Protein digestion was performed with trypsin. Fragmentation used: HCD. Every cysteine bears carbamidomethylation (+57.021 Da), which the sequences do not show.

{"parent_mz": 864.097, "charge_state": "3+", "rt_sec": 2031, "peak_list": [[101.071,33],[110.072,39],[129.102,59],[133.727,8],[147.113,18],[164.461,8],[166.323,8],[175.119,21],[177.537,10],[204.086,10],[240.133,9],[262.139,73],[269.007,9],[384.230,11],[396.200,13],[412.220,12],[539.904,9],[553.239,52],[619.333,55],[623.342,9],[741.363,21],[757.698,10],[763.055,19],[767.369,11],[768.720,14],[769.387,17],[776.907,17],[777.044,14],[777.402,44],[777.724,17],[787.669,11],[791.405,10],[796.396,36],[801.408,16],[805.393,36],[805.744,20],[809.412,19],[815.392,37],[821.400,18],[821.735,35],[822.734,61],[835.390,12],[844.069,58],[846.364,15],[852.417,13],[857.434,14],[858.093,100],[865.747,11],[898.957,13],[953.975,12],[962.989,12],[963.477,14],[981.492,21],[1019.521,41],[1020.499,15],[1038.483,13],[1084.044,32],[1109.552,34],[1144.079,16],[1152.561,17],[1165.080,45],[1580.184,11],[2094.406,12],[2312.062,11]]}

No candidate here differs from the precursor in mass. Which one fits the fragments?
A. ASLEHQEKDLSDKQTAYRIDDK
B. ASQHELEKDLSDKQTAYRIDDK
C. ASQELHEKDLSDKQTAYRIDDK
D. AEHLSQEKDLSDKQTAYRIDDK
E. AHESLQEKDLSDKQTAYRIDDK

Answer: B

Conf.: 0.99
Assignments: y1+ (147.113); y2+ (262.139); y6+ (809.412); y8+ (981.492); y9+ (1109.552); y10++ (619.333); y13++ (776.907); y16++ (962.989); y17++ (1019.521); y18++ (1084.044); y19++ (1152.561); y19+++ (768.720); b5+ (553.239); b9+ (1038.483); b13++ (741.363); b14++ (805.393); b20++ (1165.080); y1-H2O+ (129.102); y6-H2O+ (791.405); y6-H2O++ (396.200); y8-H2O+ (963.477); y16-H2O++ (953.975); y19-NH3++ (1144.079); b4-NH3++ (204.086); b14-H2O++ (796.396); parent-H2O+++ (858.093); imm. Q (101.071); imm. H (110.072)